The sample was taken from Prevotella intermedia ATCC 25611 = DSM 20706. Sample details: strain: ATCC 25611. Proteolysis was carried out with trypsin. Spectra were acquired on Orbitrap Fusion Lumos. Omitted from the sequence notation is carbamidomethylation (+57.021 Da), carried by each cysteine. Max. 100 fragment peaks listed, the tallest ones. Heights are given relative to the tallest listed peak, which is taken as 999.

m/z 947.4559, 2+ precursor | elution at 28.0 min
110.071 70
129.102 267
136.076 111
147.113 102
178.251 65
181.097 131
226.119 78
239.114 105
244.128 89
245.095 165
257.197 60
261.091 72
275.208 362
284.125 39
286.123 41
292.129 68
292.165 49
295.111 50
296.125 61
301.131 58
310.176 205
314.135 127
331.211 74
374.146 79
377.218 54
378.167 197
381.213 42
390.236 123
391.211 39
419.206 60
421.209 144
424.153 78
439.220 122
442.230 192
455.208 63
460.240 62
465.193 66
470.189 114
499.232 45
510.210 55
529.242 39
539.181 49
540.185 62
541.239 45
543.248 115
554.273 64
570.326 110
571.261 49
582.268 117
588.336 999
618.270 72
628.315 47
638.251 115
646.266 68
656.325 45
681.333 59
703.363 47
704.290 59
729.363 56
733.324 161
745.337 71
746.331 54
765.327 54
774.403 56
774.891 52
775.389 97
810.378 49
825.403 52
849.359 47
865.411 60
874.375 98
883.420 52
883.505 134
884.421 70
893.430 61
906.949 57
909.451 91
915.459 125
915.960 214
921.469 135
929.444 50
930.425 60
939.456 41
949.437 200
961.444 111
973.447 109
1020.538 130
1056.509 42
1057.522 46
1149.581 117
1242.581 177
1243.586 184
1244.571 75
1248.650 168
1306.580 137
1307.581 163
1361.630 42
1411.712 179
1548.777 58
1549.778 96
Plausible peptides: {"M[+15.9949]PTHYVEVFADPTDKK": 0.99}
Calculated mass: 1892.8979 Da
Precursor error: -0.3 ppm
Assignments:
mz,ion
110.071,Imm-H
129.102,y1-H2O
136.076,Imm-Y
147.113,y1
181.097,b2-CH4SO
245.095,b2
257.197,y2-H2O
275.208,y2
284.125,int(ADP)
296.125,int(DPT-H2O)
314.135,int(DPT)
390.236,y3
419.206,b4-CH4SO
442.230,int(PTDK)
465.193,b4-H2O
499.232,int(PTHY)
529.242,int(HYVE)
570.326,y5-H2O
582.268,b5-CH4SO
588.336,y5
618.270,a5
646.266,b5
681.333,b6-CH4SO
703.363,y6
745.337,b6
774.403,y7
774.891,y13++
775.389,y13++ isotope
810.378,b7-CH4SO
874.375,b7
909.451,b8-CH4SO
915.459,precursor-CH4SO++
915.960,precursor-CH4SO++ isotope
921.469,y8
973.447,b8
1020.538,y9
1149.581,y10
1242.581,b11-CH4SO
1243.586,b11-CH4SO isotope
1248.650,y11
1306.580,b11
1307.581,b11 isotope
1411.712,y12
1548.777,y13
1549.778,y13 isotope